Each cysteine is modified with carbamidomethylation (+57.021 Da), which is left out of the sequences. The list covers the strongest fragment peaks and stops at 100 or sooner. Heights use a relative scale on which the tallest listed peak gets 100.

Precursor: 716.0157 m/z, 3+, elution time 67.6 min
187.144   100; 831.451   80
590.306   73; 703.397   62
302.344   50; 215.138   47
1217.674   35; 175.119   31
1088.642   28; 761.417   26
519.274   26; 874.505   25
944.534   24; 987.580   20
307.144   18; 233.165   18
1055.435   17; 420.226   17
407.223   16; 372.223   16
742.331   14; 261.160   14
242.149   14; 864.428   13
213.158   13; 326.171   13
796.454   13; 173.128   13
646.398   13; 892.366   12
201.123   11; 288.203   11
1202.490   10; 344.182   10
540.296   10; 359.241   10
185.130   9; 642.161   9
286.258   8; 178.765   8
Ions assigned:
175.119: y1 +R
288.203: y2 +L
359.241: y3 +A
519.274: y4 +C
590.306: y5 +A
703.397: y6 +I
831.451: y7 +Q
944.534: y8 +I
201.123: b2 +LS
892.366: b8
1055.435: b9 +Y
1202.490: b10 +F
173.128: a2
Leading candidate: LSDDQAFDYFIQIACALR
Confidence: 0.99
Calculated mass: 2145.0201 Da; Error: +2.4 ppm; Bonds covered: 11 of 17; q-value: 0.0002; From protein: Kinase/ CAMK CAMKL/ Serine/threonine protein kinase (QR46_3606, A0A132NQU7); Location: 104-121; Taxon: Giardia duodenalis; Precursor neutral mass: 2145.025 Da
Further peaks fit a co-eluting peptide: TLETLIDLLLCK, charge 2, m/z 716.41; its peaks: b2 215.138, y2 307.144, b3 344.182, y3 420.226, y5 646.398, y7 874.505, y9 1088.642, y10 1217.674

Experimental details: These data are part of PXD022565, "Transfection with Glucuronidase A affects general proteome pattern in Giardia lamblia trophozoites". Sampled organism(s): Giardia duodenalis assemblage B. Recorded for this sample: strain: WBC6; material: trophozoites; genotype: wild type (untransfected); medium: modified TYI-S-33. Protease used: trypsin. For these measurements the instrument was Q Exactive HF and fragmentation was done by HCD.